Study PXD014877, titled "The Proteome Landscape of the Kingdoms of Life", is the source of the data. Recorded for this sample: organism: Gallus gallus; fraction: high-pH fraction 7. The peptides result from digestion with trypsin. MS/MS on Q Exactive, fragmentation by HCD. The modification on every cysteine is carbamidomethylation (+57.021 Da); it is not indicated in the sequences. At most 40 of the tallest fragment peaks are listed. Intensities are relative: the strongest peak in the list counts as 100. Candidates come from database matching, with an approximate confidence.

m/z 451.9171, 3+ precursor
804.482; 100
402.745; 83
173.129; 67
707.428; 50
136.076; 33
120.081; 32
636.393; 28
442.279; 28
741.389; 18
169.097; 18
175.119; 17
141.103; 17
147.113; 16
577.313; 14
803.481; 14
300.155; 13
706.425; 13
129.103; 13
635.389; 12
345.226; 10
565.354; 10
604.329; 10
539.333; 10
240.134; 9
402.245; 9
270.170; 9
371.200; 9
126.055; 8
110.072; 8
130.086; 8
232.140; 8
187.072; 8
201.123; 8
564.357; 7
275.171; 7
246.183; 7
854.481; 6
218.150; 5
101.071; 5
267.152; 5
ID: SLGELIHTLN[+0.9840]GAK
Match confidence: probable
Modifications: deamidation on N10; Monoisotopic mass: 1352.7300 Da; Intensity explained: 28%; Neutral mass: 1352.729 Da; Order not fixed by the main ion series: S1-L2, G3-L5, T8-N10
Interpreted peaks:
a2: 173.129
y7: 741.389
y1: 147.113
y11++: 577.313
int(LGE): 300.155
y1-H2O: 129.103
y6: 604.329
b3-H2O: 240.134
y7++: 371.200
immonium H: 110.072
y1-NH3: 130.086
b2: 201.123
y3: 275.171
y8: 854.481
y2: 218.150